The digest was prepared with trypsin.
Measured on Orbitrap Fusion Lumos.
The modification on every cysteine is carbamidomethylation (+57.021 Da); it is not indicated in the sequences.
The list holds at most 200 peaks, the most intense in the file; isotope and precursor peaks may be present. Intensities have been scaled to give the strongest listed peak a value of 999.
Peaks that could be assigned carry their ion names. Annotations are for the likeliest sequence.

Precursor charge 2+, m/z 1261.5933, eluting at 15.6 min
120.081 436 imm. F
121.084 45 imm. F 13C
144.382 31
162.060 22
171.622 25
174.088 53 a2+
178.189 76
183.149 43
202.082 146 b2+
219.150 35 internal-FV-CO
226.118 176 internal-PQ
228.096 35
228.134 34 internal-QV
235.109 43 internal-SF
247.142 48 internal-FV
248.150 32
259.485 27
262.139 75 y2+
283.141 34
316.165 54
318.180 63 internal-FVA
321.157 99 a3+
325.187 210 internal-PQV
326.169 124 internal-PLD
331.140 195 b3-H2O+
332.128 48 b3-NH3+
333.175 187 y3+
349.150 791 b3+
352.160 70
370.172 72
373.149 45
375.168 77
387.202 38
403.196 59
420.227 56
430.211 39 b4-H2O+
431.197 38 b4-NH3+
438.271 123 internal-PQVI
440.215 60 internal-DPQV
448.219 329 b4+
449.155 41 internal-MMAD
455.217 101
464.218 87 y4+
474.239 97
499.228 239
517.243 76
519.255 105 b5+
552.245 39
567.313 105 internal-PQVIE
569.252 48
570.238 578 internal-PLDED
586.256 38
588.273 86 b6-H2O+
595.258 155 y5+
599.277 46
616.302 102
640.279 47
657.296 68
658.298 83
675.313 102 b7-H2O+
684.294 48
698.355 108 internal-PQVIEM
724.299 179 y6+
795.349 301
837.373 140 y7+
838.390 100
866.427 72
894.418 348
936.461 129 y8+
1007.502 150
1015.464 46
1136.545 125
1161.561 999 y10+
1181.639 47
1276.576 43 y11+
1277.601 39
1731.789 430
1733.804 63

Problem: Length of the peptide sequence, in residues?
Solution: It has 23 residues.

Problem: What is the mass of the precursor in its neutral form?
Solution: 2521.172 Da, where the mass equals 2 times (m/z − 1.00728).

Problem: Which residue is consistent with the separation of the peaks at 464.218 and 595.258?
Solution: The residue matching the gap of 131.040 is methionine (M), residue mass 131.040.

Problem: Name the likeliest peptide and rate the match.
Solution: NSFVASSVPLDEDPQVIEMMADK 99%

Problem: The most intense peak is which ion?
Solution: The ion y10+ gives the peak at m/z 1161.561; it corresponds to the last 10 residues (PQVIEMMADK), charge 1+.

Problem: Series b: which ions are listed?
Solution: b2, b3, b4 and b5.